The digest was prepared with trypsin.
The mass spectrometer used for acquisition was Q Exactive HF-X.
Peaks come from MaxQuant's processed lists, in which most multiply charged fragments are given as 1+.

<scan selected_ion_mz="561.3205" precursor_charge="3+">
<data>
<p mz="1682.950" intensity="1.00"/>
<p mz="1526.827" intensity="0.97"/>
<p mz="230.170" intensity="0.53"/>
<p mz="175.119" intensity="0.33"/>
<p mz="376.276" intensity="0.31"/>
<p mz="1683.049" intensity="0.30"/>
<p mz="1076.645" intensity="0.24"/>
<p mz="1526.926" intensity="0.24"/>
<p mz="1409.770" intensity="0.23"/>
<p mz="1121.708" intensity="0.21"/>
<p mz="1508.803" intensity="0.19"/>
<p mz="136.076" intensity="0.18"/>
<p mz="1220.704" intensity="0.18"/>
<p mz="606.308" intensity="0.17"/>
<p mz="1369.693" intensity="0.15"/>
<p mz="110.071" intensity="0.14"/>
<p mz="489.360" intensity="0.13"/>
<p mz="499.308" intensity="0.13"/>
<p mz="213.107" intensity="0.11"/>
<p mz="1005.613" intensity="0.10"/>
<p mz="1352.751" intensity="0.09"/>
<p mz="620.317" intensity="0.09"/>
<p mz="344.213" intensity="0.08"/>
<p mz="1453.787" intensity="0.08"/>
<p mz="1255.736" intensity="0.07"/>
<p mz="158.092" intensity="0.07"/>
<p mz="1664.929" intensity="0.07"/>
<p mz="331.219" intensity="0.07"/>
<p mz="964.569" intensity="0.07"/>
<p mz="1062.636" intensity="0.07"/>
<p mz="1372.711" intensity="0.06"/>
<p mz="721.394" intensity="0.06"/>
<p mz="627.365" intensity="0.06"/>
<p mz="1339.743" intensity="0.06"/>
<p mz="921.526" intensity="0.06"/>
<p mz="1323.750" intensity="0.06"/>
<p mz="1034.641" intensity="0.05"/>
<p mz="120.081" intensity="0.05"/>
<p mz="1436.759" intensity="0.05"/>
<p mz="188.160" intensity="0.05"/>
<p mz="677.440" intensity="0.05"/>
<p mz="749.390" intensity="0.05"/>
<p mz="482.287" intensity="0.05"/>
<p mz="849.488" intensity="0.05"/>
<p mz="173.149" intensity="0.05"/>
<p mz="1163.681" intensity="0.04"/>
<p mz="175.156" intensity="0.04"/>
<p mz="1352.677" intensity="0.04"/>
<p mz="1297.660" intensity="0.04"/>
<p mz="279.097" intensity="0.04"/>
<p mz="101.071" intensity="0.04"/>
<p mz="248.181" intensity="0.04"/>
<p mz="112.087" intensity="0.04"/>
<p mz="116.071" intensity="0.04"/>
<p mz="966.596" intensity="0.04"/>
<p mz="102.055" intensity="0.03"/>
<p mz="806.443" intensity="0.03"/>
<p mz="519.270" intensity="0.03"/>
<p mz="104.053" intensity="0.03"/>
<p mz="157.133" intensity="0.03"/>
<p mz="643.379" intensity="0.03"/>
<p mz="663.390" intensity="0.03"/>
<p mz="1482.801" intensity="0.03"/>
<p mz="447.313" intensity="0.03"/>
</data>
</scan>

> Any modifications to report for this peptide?
Yes, the peptide has a TMT 6/10/11-plex tag on the N-terminus and a TMT 6/10/11-plex tag on K4.

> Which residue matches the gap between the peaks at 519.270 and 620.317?
The two peaks differ by 101.047; this matches threonine (T), residue mass 101.048.

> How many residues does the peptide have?
11 residues.

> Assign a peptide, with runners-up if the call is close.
{"[+229.1629]-NFDK[+229.1629]VTGMGVR": "99%"}

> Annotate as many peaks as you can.
mz,ion
104.05,Imm-M
112.09,Imm-R-NH3
120.08,Imm-F
158.09,y1-NH3
175.12,y1
230.17,intact tag
344.21,b1
482.29,b4++
519.27,y5
606.31,b3
620.32,y6
1034.64,a5
1062.64,b5
1076.65,y8
1163.68,b6
1220.70,b7

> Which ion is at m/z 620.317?
m/z: 620.317 | Ion: y6 | Description: the last 6 residues (TGMGVR), charge 1+

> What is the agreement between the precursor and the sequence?
The computed m/z is 561.3202; the error is therefore +0.6 ppm.